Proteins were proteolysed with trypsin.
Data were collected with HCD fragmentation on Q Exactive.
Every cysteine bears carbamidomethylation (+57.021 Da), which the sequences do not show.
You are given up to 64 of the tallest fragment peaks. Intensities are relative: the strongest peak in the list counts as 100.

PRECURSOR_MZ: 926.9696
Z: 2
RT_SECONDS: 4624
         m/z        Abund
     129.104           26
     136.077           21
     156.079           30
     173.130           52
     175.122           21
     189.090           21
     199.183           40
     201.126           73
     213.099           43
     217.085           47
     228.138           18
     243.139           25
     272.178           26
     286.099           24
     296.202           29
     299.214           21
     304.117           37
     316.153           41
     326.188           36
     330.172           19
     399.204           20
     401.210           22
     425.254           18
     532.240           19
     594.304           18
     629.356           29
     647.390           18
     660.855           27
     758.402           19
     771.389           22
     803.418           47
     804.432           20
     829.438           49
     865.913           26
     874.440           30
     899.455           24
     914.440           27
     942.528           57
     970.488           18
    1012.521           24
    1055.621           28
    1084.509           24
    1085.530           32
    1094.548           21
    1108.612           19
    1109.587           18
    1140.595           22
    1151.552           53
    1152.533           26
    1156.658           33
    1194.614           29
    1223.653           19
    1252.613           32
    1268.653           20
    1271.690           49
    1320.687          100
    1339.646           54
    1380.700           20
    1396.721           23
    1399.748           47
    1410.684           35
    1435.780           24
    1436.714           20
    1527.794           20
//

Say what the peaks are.
y1 = 156.079; y2 = 213.099; y3 = 326.188; y4 = 425.254; y8 = 803.418; y10 = 1094.548; y11 = 1151.552; y12 = 1252.613; y13 = 1339.646; y14 = 1410.684; b2 = 201.126; y9-NH3 = 914.440; b3-H2O = 296.202; a2 = 173.130; internal SLE = 330.172; internal SLEA = 401.210; Y immonium = 136.077

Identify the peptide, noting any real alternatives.
LSLEASTGYQGSSFVLGH
Probability: 99%